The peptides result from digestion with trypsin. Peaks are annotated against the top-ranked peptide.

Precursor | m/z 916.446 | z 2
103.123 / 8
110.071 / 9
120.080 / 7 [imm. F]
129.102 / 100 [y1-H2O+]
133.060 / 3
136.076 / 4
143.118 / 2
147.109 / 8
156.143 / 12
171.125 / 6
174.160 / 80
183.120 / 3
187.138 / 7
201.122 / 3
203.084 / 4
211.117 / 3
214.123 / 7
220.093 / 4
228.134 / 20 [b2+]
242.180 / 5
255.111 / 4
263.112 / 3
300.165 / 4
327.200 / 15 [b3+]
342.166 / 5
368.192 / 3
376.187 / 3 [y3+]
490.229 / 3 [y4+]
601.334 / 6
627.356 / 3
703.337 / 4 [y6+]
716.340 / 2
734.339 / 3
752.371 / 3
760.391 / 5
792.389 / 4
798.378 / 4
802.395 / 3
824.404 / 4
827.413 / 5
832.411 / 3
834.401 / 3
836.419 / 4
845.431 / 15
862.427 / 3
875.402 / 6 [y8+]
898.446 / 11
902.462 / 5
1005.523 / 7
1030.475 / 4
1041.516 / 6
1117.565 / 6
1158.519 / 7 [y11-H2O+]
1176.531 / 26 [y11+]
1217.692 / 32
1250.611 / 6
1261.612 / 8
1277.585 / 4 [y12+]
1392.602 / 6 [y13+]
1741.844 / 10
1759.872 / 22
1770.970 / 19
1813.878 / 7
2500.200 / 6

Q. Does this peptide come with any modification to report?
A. The answer is no.

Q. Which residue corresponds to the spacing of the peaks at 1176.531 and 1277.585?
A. The gap equals 101.054 and corresponds to threonine (T), which has a residue mass of 101.048.

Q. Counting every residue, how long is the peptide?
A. 17 residues.

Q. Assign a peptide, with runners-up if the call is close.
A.
#1 LNVIDTPGFGDNVNNDK 99%

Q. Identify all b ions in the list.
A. b2 and b3.

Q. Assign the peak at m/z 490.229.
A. Ion y4+ is the peak at m/z 490.229: the last 4 residues (NNDK), charge 1+.

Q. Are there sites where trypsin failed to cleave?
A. It has none.

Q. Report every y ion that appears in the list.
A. y3, y4, y6, y8, y11, y12 and y13.